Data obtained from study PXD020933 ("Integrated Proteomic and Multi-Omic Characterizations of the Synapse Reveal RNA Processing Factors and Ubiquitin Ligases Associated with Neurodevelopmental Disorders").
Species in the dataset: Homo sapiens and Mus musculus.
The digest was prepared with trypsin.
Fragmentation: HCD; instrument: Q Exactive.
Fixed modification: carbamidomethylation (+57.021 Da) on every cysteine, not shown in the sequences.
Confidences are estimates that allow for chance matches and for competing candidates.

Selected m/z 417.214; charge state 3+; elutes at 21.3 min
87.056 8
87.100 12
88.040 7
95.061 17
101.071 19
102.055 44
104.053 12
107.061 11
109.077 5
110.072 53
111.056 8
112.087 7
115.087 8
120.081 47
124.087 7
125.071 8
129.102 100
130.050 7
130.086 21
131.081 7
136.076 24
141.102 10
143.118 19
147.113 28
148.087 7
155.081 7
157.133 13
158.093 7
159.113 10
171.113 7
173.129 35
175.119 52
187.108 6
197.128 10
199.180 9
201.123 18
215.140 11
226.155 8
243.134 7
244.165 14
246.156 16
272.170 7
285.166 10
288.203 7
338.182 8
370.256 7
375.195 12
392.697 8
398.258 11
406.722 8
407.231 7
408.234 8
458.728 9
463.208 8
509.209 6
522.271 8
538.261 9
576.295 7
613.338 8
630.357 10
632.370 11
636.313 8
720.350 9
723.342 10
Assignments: [(101.071, "imm. Q"), (102.055, "imm. E"), (112.087, "imm. R-NH3"), (120.081, "imm. F"), (158.093, "y1-NH3"), (175.119, "y1"), (246.156, "y2"), (285.166, "b2"), (370.256, "a3"), (375.195, "y3"), (398.258, "b3"), (522.271, "y4"), (538.261, "b10 2+"), (636.313, "y6"), (723.342, "y7")]
Likeliest peptide: RQLESGGFEAR - 99%
Molecular formula: C52H84N18O18; Theoretical neutral mass: 1248.6211 Da; Bond coverage: 8 of 10; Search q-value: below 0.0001; Precursor neutral mass: 1248.620 Da